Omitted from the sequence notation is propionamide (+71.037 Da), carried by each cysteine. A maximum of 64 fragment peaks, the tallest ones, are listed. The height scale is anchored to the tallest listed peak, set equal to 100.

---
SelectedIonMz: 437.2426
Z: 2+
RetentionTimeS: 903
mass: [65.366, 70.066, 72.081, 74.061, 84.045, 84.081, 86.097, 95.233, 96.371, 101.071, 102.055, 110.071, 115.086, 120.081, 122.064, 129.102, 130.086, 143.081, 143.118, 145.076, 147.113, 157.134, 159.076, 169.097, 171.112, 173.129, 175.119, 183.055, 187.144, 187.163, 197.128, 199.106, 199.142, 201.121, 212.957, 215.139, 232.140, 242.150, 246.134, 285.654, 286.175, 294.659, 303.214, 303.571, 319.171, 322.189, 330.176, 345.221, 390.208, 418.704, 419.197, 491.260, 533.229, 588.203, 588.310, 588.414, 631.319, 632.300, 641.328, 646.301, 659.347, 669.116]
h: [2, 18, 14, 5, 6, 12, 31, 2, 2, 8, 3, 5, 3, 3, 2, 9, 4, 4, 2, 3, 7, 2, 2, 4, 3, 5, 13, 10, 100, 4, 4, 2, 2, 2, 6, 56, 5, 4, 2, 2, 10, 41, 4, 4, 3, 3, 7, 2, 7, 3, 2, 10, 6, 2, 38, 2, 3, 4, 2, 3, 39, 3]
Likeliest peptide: TIAPTAGSR (prob. 99%)
Formula: C36H64N12O13 | Theoretical neutral mass: 872.4716 Da | Share of listed intensity explained: 70% | Cleavages seen: 6 of 8 | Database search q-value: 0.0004 | Measured neutral mass: 872.471 Da
Fragment matches:
m/z 175.119: y1
m/z 319.171: y3
m/z 390.208: y4
m/z 491.260: y5
m/z 246.134: y5 2+
m/z 588.310: y6
m/z 294.659: y6 2+
m/z 659.347: y7
m/z 330.176: y7 2+
m/z 215.139: b2
m/z 286.175: b3
m/z 285.654: y6-H2O 2+
m/z 641.328: y7-H2O
m/z 197.128: b2-H2O
m/z 74.061: a1
m/z 187.144: a2
m/z 169.097: internal-AP
m/z 171.112: internal-PT-CO
m/z 199.106: internal-PT
m/z 70.066: imm. P
m/z 86.097: imm. L/I

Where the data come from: The sample was obtained from Bos taurus. Conditions of this sample: strain: German Holstein; material: kidney cortex and medulla; medium: total mixed ration, 15% crude protein. Digestion protease: trypsin. Instrument of acquisition: Q Exactive HF.